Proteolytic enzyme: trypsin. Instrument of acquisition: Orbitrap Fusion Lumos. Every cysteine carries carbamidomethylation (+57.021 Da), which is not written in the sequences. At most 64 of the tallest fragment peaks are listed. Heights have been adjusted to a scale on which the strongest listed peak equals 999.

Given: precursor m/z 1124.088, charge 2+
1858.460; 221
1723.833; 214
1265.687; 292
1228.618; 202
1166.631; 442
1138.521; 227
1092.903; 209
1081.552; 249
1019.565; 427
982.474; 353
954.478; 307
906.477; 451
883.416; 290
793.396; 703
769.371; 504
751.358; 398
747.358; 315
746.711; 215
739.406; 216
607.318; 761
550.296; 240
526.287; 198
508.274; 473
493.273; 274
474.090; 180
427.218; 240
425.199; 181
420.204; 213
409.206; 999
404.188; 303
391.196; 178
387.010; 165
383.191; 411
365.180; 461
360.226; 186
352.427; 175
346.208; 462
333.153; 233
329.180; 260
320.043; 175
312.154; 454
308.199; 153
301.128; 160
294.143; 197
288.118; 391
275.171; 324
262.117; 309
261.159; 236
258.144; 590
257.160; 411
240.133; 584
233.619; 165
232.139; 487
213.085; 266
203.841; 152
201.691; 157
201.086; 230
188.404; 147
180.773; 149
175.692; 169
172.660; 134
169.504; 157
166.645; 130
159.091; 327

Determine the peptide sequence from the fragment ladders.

The neutral mass is 2246.161 Da for the 2+ precursor at m/z 1124.088.

y series, C-terminal residue first, counted from water plus a proton (19.018):
y2 275.171: +256.153 = possibly K + Q
y3 346.208: +71.037 = A
y4 493.273: +147.065 = F
y5 550.296: +57.023 = G
y6 607.318: +57.022 = G
y7 793.396: +186.078 = W
y8 906.477: +113.081 = L/I
y9 1019.565: +113.088 = L/I
y10 1166.631: +147.066 = F
What is left from the last y ion to MH+: 1080.54 = an unassigned stretch

b ladder from the N-terminus, baseline proton = 1.007:
b ion 312.154: +311.147 = an unassigned stretch
b ion 383.191: +71.037 = A
b ion 769.371: +386.180 = an unassigned stretch
b ion 883.416: +114.045 = N
b ion 982.474: +99.058 = V
b ion 1081.552: +99.078 = V
b ion 1228.618: +147.066 = F

These singly charged ions give only part of the sequence: (311.147 Da)A(386.180 Da)NVVFLLWGGFA(256.153 Da). Mass does not tell L from I, so L stands for either.

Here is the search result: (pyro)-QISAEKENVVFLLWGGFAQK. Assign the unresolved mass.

(pyro)-QIS accounts for the 311.147 gap (calc. 311.148).
EKE accounts for the 386.180 gap (calc. 386.180).
QK accounts for the 256.153 gap (calc. 256.154).
The whole peptide comes to 2246.174 Da, against 2246.161 measured.

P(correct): 99%
Ion assignments: {"275.171": "y2 +QK", "346.208": "y3 +A", "493.273": "y4 +F", "550.296": "y5 +G", "607.318": "y6 +G", "793.396": "y7 +W", "906.477": "y8 +L", "1019.565": "y9 +L", "1166.631": "y10 +F", "312.154": "b3 +(pyro)-QIS", "383.191": "b4 +A", "769.371": "b7 +EKE", "883.416": "b8 +N", "982.474": "b9 +V", "1081.552": "b10 +V", "1228.618": "b11 +F", "257.160": "y2-H2O", "258.144": "y2-NH3", "329.180": "y3-NH3", "294.143": "b3-H2O", "365.180": "b4-H2O", "751.358": "b7-H2O", "201.086": "internal-AE", "261.159": "internal-FL", "262.117": "internal-GGF", "288.118": "internal-SAE", "301.128": "internal-WGG", "333.153": "internal-GGFA", "360.226": "internal-VFL", "404.188": "internal-GFAQ", "159.091": "immonium W"}